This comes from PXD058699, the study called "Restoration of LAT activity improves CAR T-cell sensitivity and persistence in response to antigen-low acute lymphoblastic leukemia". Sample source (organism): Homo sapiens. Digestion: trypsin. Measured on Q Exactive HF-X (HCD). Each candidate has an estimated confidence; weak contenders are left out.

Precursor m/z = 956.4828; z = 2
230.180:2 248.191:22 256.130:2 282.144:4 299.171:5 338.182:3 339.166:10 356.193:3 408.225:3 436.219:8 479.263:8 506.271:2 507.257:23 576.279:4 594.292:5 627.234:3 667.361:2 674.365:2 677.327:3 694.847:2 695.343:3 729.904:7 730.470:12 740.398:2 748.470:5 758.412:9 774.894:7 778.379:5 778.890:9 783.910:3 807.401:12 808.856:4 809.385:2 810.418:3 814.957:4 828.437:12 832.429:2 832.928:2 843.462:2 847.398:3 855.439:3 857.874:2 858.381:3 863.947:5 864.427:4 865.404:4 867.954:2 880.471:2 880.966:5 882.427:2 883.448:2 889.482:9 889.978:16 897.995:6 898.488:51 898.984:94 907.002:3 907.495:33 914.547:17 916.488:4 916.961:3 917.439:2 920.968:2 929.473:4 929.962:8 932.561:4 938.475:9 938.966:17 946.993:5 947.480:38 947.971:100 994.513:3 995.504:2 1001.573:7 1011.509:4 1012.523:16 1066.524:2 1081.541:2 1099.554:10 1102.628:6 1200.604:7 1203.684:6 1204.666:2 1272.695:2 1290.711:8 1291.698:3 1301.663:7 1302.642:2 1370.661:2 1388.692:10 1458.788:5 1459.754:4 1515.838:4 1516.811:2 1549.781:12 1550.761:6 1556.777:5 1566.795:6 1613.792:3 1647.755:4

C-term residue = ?
Lysine, written K.

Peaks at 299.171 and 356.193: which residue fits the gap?
The residue mass of glycine (G) is 57.021, which matches the gap of 57.022.

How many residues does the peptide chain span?
Its length is 19 residues.

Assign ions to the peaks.
248.191 [y2 +PK(+4)], 674.365 [y5 +PR(+6)S(ph)], 828.437 [y7 +PG], 1012.523 [y9 +PS], 1099.554 [y10 +S], 1200.604 [y11 +T], 1301.663 [y12 +T], 1388.692 [y13 +S], 694.847 [y13^2+], 1556.777 [y15 +PA], 778.890 [y15^2+], 1613.792 [y16 +G], 807.401 [y16^2+], 863.947 [y17^2+ +L], 299.171 [b3 +QGL], 356.193 [b4 +G], 230.180 [y2-H2O], 730.470 [y7-H3PO4], 810.418 [y7-H2O], 914.547 [y9-H3PO4], 994.513 [y9-H2O], 995.504 [y9-NH3], 1001.573 [y10-H3PO4], 1081.541 [y10-H2O], 1102.628 [y11-H3PO4], 1203.684 [y12-H3PO4], 1290.711 [y13-H3PO4], 1370.661 [y13-H2O], 1458.788 [y15-H3PO4], 729.904 [y15-H3PO4^2+], 758.412 [y16-H3PO4^2+], 814.957 [y17-H3PO4^2+], 855.439 [y17-NH3^2+], 843.462 [y18-H3PO4^2+], 883.448 [y18-H2O^2+], 282.144 [b3-NH3], 338.182 [b4-H2O], 339.166 [b4-NH3], 436.219 [b5-NH3], 506.271 [b6-H2O], 507.257 [b6-NH3], 594.292 [b7-NH3], 695.343 [b8-NH3], 882.427 [b10-H2O], 1066.524 [b12-H2O], 1566.795 [b17-H3PO4], 1647.755 [b17-NH3], 783.910 [b17-H3PO4^2+], 832.429 [b18-H3PO4^2+], 907.495 [precursor-H3PO4^2+], 947.480 [precursor-H2O^2+], 947.971 [precursor-NH3^2+], 256.130 [int PAS], 832.928 [b18-H3PO4^2+ M+1]

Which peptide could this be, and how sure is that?
QGLGPASTTSPSPGPR(+6)S(ph)PK(+4) (99%)

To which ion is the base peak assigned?
The peak at m/z 947.971 belongs to precursor-NH3^2+, i.e. the whole peptide after loss of ammonia.

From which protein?
Rho GTPase-activating protein 4 (ARHGAP4, P98171), residues 890 to 908.